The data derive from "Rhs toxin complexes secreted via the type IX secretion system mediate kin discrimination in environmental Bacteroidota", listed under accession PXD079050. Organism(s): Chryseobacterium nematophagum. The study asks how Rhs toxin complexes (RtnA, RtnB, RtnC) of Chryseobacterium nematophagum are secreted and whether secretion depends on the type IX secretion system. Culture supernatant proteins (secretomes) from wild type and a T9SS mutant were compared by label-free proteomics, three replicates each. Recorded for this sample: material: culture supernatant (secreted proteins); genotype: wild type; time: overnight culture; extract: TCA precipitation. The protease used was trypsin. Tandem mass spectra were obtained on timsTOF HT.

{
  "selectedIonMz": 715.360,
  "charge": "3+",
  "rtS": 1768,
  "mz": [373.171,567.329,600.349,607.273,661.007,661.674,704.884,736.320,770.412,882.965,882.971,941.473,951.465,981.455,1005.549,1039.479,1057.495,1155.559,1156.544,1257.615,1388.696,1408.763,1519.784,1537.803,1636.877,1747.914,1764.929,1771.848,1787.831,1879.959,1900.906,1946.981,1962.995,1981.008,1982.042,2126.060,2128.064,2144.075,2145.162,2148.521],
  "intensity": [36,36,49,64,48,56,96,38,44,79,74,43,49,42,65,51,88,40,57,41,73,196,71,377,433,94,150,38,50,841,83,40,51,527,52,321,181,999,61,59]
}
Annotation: 607.273 b_5, 661.007 y_17³⁺, 704.884 y_12²⁺, 736.320 b_6, 882.965 y_15²⁺, 1005.549 y_9, 1408.763 y_12, 1519.784 y_13-H2O, 1537.803 y_13, 1636.877 y_14, 1747.914 y_15-NH3, 1764.929 y_15, 1787.831 b_15, 1879.959 y_16, 1900.906 b_16, 1962.995 y_17-H2O, 1981.008 y_17, 2144.075 p
Peptide call: YTDQVEFQKGDKNYALPK
Confidence: 99%
Modifications: none
Calculated mass: 2143.0586 Da
Bonds covered: 9 of 17